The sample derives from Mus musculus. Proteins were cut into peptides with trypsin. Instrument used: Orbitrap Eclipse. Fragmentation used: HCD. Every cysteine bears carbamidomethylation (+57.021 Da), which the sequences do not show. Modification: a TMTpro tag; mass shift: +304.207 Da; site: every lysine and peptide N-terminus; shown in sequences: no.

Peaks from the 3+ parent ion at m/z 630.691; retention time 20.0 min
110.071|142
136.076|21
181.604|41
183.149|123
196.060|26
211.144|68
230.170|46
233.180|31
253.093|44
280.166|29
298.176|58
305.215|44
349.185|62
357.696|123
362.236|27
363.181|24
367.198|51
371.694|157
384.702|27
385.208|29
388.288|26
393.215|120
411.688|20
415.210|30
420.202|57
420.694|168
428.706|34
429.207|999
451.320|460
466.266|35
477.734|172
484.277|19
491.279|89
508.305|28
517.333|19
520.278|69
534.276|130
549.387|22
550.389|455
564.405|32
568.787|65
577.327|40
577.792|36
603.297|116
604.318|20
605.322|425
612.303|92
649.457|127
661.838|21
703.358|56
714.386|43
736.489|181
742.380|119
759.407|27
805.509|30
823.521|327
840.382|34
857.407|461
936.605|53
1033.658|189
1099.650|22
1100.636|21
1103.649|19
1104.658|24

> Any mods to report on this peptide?
No reportable modification.

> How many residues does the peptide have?
The peptide has 12 residues.

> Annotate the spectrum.
immonium H 110.071, PL-CO internal 183.149, PL internal 211.144, HD internal 253.093, PLS-H2O internal 280.166, PLS internal 298.176, whole tag 305.215, b1 362.236, b4-NH3 2+ 363.181, b4 2+ 371.694, PLSS internal 385.208, b5-H2O 2+ 420.202, b5-NH3 2+ 420.694, b5 2+ 429.207, y1 451.320, b6 2+ 477.734, PLSSV internal 484.277, b2 491.279, y7 2+ 517.333, b7 2+ 534.276, y2 550.389, b8-H2O 2+ 568.787, a3 577.327, b8 2+ 577.792, b3 605.322, b9-H2O 2+ 612.303, y3 649.457, b10-H2O 2+ 661.838, a4 714.386, y4 736.489, b4 742.380, y5-H2O 805.509, y5 823.521, b5-NH3 840.382, b5 857.407, y6 936.605, y7 1033.658

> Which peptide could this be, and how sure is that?
GENHDPLSSVVK
ID confidence: near certain
Could also be: none

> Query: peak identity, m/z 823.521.
The peak at m/z 823.521 is assigned to y5, which represents the last 5 residues (SSVVK), charge 1+.

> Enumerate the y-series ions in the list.
y1, y2, y3, y4, y5, y6 and y7.

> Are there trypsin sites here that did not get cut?
No.